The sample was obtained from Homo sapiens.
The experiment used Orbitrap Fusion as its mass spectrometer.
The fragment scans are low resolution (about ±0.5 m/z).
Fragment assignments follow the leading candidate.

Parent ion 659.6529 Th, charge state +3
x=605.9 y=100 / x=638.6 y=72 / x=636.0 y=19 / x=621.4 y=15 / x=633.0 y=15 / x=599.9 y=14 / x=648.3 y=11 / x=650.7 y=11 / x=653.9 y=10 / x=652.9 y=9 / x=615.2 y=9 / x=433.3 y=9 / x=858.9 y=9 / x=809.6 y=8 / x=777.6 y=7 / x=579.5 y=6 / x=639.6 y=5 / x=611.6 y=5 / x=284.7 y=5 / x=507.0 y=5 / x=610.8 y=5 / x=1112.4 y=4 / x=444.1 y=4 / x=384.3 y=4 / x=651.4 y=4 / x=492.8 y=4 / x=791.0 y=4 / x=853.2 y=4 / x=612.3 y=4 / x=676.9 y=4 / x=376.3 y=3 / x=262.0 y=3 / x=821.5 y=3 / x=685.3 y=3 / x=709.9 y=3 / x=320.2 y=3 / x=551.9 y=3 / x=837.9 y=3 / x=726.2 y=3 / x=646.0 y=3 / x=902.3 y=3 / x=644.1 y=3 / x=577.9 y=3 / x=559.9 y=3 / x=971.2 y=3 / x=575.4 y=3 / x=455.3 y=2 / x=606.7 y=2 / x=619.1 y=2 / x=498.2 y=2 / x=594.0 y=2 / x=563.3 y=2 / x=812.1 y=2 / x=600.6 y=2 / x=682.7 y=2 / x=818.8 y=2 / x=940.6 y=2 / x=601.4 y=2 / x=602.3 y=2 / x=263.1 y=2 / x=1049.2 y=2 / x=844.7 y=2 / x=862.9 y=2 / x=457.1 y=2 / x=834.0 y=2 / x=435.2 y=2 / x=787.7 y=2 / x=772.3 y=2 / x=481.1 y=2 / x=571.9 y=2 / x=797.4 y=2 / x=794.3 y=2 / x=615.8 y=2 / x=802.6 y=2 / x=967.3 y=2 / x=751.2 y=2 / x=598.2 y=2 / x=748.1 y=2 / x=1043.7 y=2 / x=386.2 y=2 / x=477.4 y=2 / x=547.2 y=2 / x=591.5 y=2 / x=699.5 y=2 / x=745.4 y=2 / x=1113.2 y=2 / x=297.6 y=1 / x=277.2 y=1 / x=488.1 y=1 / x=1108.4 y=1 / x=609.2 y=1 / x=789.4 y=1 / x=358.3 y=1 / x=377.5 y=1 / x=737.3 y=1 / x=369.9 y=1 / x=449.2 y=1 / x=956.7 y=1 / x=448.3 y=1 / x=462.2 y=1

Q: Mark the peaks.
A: 1112.4 is y9+, 433.3 is b5++, 858.9 is b12++, 648.3 is b3-H2O+, 284.7 is b3-H3PO4++, 320.2 is b4-H3PO4++, 384.3 is b5-H3PO4++, 579.5 is b8-H3PO4++, 636.0 is b9-H3PO4++, 809.6 is b12-H3PO4++, 853.2 is b13-H3PO4++, 638.6 is a3+, 653.9 is p-H2O+++, 1113.2 is y9+ isotope

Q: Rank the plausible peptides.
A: [TMT6plex]-RLS[Phospho]AQFENLM[Oxidation]AESR, probability 99%